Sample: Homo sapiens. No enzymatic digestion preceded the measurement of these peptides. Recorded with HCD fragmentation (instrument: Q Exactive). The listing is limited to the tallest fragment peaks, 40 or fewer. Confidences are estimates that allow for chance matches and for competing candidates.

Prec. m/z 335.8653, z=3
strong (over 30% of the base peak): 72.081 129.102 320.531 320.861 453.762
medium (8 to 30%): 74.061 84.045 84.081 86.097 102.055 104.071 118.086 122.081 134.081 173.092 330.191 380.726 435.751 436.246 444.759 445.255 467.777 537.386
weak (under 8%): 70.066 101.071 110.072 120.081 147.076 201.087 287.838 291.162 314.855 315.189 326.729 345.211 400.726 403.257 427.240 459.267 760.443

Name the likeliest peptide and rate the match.
AERKFKQV
Confidence: almost certain, 98%

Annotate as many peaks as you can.
m/z 72.081: immonium V
m/z 84.045: immonium E-H2O
m/z 84.081: immonium K-NH3
m/z 101.071: immonium Q
m/z 102.055: immonium E
m/z 118.086: y1
m/z 120.081: immonium F
m/z 173.092: a2
m/z 201.087: b2
m/z 330.191: parent-NH3^3
m/z 380.726: b6^2
m/z 403.257: y6^2
m/z 435.751: b7-H2O^2
m/z 436.246: b7-NH3^2
m/z 444.759: b7^2
m/z 459.267: y7-NH3^2
m/z 467.777: y7^2
m/z 760.443: b6

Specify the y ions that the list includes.
y1, y6 and y7.

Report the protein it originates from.
DnaJ homolog subfamily B member 6 (DNAJB6, O75190), residues 42 to 49.

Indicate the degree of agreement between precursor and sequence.
The m/z calculates to 335.8662, so the error is -2.6 ppm.

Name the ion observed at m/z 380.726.
The ion b6^2 gives the peak at m/z 380.726; it corresponds to the first 6 residues (AERKFK), charge 2+.